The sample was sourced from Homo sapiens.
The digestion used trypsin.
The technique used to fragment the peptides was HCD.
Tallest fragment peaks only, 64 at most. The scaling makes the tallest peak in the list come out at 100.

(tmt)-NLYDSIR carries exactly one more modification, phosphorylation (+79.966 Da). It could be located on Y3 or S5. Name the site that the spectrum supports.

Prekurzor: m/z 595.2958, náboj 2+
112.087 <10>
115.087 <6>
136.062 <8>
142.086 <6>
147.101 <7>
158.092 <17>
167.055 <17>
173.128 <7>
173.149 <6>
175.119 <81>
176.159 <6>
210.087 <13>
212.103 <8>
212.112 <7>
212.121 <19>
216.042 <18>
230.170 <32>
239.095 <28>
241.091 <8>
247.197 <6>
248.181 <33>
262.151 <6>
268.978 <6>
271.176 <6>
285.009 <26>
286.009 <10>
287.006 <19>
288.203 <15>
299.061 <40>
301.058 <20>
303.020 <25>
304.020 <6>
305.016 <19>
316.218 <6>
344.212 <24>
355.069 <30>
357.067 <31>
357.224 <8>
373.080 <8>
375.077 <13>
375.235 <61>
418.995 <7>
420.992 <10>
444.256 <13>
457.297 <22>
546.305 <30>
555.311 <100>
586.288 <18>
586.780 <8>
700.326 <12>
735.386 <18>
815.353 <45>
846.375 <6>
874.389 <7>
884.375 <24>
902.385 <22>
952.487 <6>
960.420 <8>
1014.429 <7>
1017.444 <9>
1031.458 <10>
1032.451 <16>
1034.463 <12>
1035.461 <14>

On the basis of y3 at 375.235, b3 at 700.326 and b4 at 815.353, the site that fits is Y3, not S5. The residue carrying it is Y3: (tmt)-NLY(ph)DSIR.

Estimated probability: 99%
Explained peaks:
112.09 → Imm-R-NH3
158.09 → y1-NH3
175.12 → y1
216.04 → Imm-Y(ph)
230.17 → intact tag
271.18 → y2-NH3
288.20 → y2
316.22 → a1
344.21 → b1
357.22 → y3-H2O
375.24 → y3
457.30 → b2
546.31 → parent-H3PO4^2+
586.29 → parent-H2O^2+
586.78 → parent-NH3^2+
700.33 → b3
815.35 → b4
846.38 → y6
874.39 → a5
884.38 → b5-H2O
902.39 → b5